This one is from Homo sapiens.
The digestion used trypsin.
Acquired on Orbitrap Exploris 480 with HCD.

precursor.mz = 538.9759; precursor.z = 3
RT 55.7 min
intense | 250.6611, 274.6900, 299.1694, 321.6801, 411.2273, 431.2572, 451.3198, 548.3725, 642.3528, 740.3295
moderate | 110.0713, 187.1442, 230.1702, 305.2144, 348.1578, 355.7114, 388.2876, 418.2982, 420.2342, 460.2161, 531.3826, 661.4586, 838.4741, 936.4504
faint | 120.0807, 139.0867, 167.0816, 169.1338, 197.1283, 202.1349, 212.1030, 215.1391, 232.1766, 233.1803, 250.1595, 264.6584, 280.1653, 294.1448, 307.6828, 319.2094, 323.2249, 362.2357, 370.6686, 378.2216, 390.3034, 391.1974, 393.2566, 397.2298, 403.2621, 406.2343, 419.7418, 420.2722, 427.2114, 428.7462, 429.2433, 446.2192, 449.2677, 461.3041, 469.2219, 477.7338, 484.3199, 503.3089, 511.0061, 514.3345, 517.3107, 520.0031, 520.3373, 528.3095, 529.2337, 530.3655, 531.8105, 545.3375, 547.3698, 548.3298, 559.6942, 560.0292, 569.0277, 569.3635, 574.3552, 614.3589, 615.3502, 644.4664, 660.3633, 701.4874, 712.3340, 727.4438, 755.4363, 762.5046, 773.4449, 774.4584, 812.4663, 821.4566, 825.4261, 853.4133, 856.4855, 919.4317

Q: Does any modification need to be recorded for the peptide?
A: Yes, the following: a TMTpro tag on the N-terminus, phosphorylation on S2 and a TMTpro tag on K9.

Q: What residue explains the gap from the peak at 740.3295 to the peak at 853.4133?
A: The gap equals 113.0838 and corresponds to leucine or isoleucine (L/I), which has a residue mass of 113.0841.

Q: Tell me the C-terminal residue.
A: K, lysine.

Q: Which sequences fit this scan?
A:
1. (+304.21)-GS(+79.97)PNLTLPK(+304.21), 0.99

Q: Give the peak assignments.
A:
mz,ion
548.3725,y(2)
451.3198,y(1)
431.2572,b(2)-H3PO4
740.3295,b(4)
274.6900,y(2)^2
642.3528,b(4)-H3PO4
305.2144,intact tag
936.4504,b(6)-H2O
661.4586,y(3)
187.1442,LT-CO internal
362.2357,b(1)
197.1283,LT-H2O internal
856.4855,b(6)-H3PO4
529.2337,b(2)
762.5046,y(4)
212.1030,PN internal
755.4363,b(5)-H3PO4
215.1391,LT internal
528.3095,b(3)-H3PO4
712.3340,a(4)
853.4133,b(5)
530.3655,y(2)-H2O

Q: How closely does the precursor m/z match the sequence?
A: The theoretical value, m/z 538.9752, yields a relative error of +1.2 ppm.

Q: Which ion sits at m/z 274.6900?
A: That's y(2)^2 at m/z 274.6900, in other words the last 2 residues (PK), charge 2+.

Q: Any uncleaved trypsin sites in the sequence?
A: None.

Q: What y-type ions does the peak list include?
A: y1, y2, y3 and y4.